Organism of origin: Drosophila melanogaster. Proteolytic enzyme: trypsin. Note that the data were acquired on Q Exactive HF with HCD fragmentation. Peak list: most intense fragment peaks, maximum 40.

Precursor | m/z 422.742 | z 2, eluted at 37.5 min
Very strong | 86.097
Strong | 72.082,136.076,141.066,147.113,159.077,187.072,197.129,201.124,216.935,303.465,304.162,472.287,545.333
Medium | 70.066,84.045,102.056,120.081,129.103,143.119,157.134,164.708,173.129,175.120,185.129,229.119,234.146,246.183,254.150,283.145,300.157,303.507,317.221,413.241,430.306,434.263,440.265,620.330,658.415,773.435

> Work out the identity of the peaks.
y1 +K 147.113
y2 +V 246.183
y3 +A 317.221
y4 +L 430.306
y5 +D 545.333
y6 +I 658.415
y7 +D 773.435
b2 +AD 187.072
b3 +I 300.157
y1-H2O 129.103
a2 159.077
LA-CO internal 157.134
LA internal 185.129
DI-CO internal 201.124
DI internal 229.119
IDLA internal 413.241
Imm-V 72.082
Imm-L/I 86.097

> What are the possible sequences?
ADIDLAVK
Match probability: 99%
Other contenders: nothing close